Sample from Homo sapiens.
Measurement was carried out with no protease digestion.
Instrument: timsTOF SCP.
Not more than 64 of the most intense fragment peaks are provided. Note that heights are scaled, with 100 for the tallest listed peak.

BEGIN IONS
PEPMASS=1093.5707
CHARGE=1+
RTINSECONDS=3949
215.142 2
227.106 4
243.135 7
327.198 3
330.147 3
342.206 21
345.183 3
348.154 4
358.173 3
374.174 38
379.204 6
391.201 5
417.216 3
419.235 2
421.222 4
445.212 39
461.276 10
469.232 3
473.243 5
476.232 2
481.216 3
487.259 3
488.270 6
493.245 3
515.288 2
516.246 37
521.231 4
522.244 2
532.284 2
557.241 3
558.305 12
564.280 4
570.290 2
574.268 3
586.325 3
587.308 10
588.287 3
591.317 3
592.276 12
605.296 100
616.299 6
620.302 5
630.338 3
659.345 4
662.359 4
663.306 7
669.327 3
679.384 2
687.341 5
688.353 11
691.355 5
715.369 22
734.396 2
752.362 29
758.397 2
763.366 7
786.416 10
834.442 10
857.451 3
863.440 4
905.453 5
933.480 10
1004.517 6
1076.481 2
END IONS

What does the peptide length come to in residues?
10 residues in total.

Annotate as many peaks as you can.
a2 = 215.142, b2 = 243.135, internal-EFA-18 = 330.147, b3 = 342.206, internal-EFA = 348.154, internal-FPE = 374.174, y4 = 379.204, internal-PEFA = 445.212, internal-EVFP = 473.243, internal-PEFAA = 516.246, b5 = 586.325, y6 = 605.296, b6 = 715.369, y7 = 752.362, b8 = 933.480, b9 = 1004.517

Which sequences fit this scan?
#1 LEVFPEFAAA (99%)

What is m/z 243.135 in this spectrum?
The ion b2 accounts for m/z 243.135: the first 2 residues (LE), charge 1+.

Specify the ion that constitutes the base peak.
That's y6 at m/z 605.296, in other words the last 6 residues (PEFAAA), charge 1+.